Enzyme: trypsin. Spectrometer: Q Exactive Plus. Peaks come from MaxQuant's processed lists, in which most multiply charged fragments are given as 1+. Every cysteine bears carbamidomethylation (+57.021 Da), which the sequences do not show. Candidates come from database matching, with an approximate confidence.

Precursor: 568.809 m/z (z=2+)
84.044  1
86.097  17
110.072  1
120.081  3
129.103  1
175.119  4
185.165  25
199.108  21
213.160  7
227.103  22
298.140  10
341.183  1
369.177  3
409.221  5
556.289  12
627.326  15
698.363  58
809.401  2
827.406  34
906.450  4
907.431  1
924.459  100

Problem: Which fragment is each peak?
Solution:
175.119  y1
409.221  y3
556.289  y4
627.326  y5
698.363  y6
827.406  y7
924.459  y8
213.160  b2
809.401  y7-18
906.450  y8-18
907.431  y8-17
185.165  a2
199.108  int PE-28
227.103  int PE
298.140  int PEA
369.177  int PEAA
84.044  E-18 immonium
86.097  L/I immonium
120.081  F immonium

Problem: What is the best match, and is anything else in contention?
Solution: LVPEAAFSFR (confidence 99%)

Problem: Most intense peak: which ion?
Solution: m/z 924.459 is assigned as y8, that is, the last 8 residues (PEAAFSFR), charge 1+.

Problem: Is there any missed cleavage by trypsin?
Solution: Count: 0.

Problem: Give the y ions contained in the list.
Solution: y1, y3, y4, y5, y6, y7 and y8.